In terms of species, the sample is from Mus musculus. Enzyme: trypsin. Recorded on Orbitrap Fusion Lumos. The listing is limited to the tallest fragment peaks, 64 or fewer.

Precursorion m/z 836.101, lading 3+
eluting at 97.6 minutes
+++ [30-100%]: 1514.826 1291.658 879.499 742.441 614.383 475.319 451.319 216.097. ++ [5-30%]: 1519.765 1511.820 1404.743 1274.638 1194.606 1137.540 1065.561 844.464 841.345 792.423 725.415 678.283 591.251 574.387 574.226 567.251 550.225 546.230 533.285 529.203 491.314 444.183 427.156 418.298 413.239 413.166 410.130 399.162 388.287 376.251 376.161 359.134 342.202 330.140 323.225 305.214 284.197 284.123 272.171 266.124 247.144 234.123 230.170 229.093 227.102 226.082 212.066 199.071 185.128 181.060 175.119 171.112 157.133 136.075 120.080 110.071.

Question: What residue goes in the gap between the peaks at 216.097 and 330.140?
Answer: The residue matching the gap of 114.043 is asparagine (N), residue mass 114.043.

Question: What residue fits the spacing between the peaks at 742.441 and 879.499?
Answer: gap=137.058; residue=histidine (H); residue mass=137.059

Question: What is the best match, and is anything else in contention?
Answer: SQNNFVAILDLPEGEHQYK(+304.21)
Conf.: almost certain, 99%

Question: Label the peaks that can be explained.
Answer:
ion	m/z
y(1)	451.319
y(2)	614.383
y(3)	742.441
y(4)	879.499
y(6)	1065.561
y(6)++	533.285
y(7)	1194.606
y(8)	1291.658
y(9)	1404.743
y(10)	1519.765
b(2)	216.097
b(3)	330.140
b(4)	444.183
b(5)	591.251
y(3)-NH3	725.415
y(8)-NH3	1274.638
b(2)-NH3	199.071
b(4)-NH3	427.156
b(5)-NH3	574.226
AI-CO internal	157.133
VA internal	171.112
AI internal	185.128
PE internal	227.102
NN internal	229.093
FV internal	247.144
HQ internal	266.124
PEG internal	284.123
VAI internal	284.197
ILD internal	342.202
NNF internal	376.161
PEGE internal	413.166
AILD internal	413.239
PEGEH internal	550.225
PEGEHQ internal	678.283
imm H	110.071
imm F	120.080
imm Y	136.075
tag ion	305.214

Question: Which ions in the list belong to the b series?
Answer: b2, b3, b4 and b5.

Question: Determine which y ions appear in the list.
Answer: y1, y2, y3, y4, y6, y7, y8, y9 and y10.

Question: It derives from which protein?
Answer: 5'-AMP-activated protein kinase subunit beta-1 (Prkab1, Q9R078), residues 108 to 126.